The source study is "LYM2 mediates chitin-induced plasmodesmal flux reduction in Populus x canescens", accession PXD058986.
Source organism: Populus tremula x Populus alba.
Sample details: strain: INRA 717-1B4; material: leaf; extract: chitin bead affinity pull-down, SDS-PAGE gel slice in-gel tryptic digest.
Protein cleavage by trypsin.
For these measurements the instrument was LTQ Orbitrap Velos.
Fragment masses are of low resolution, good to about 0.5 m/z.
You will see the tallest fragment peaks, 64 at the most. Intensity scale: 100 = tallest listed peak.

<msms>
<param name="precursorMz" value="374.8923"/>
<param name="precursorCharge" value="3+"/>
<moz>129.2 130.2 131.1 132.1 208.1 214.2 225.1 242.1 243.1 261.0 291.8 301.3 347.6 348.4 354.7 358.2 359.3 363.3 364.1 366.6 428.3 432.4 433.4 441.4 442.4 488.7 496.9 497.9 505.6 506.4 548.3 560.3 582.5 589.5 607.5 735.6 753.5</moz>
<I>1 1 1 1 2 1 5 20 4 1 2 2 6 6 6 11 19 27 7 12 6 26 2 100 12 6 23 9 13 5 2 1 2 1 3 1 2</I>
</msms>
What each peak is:
441.4,y8 2+
242.1,b2
364.1,b7 2+
225.1,b2-NH3
354.7,b7-H2O 2+
432.4,b8 2+ or y8-H2O 2+
ID: KLNALEGHIK
Match confidence: secure
Molecular formula: C50H87N15O14
Error: -0.6 ppm
Share of listed intensity explained: 47%
Cleavages seen: 2 of 9
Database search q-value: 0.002
Precursor neutral mass: 1121.655 Da
Specificity: one end was not made by the enzyme